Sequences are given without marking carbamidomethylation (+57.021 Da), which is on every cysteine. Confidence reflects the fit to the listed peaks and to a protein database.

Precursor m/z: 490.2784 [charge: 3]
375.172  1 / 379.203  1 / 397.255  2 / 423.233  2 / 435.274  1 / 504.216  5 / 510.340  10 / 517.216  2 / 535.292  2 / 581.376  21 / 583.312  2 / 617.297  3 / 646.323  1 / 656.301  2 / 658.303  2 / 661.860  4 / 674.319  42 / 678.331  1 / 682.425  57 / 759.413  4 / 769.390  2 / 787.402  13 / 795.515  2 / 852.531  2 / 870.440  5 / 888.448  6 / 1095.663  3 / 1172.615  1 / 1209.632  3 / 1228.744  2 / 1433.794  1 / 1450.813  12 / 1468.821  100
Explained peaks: 397.255 y3; 510.340 y4; 581.376 y5; 682.425 y6; 795.515 y7; 852.531 y8; 375.172 b2; 504.216 b3; 617.297 b4; 674.319 b5; 787.402 b6; 888.448 b7; 1209.632 b10; 661.860 b11 2+; 656.301 b5-H2O; 769.390 b6-H2O; 870.440 b7-H2O; 646.323 a5; 759.413 a6; 1468.821 precursor; 423.233 internal-TALH; 435.274 internal-ALHI
Best hit: CK[hydroxyisobutyryl]ELGITALHIK [0.25]

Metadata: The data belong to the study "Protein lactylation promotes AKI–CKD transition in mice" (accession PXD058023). Sample from Mus musculus. Experimental condition: material: kidney. Digest: trypsin. Measurements were performed with timsTOF Pro as the instrument. Charge deconvolution was applied to those fragments whose charge was readable.